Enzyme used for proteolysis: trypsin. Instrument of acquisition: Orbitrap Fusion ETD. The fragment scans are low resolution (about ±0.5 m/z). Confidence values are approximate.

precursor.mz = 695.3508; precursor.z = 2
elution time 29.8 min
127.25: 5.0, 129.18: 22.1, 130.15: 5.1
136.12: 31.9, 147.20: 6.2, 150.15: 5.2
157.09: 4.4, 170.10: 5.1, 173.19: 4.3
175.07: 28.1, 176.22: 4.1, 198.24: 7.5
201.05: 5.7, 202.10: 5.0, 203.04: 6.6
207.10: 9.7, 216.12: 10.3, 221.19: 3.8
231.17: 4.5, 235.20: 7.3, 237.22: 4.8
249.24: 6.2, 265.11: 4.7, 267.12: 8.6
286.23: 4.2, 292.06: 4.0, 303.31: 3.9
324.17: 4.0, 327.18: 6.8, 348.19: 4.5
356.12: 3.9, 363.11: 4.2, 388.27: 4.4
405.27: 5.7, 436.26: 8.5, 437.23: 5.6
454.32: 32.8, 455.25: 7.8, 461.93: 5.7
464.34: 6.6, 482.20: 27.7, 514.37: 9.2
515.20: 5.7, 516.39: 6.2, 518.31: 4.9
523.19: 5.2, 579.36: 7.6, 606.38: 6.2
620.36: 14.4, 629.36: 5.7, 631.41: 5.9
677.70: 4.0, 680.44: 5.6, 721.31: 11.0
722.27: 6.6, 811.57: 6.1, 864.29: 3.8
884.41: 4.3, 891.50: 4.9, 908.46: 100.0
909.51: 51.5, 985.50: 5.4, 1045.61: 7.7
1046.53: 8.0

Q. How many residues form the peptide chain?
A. It contains 12 residues.

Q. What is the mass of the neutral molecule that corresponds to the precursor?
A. Taking the proton mass 1.00728 off the m/z and then multiplying by 2 gives 1388.687 Da.

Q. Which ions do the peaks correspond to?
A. y7 (908.46), y7 13C (909.51), imm Y (136.12), y1 (175.07), b5 (482.20), b3 (216.12), y8-18(2+) (514.37), y8 (1045.61), b4-18 (327.18), y5 (680.44), y7-17 (891.50), y1-18 (157.09), y2-17 (286.23), y2 (303.31)

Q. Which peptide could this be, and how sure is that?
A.
1) GGTEHPMTLYKR	99%

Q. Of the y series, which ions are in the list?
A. y1, y2, y5, y7 and y8.

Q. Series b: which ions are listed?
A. b3 and b5.

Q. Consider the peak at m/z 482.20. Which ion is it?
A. m/z 482.20 represents b5, namely the first 5 residues (GGTEH), charge 1+.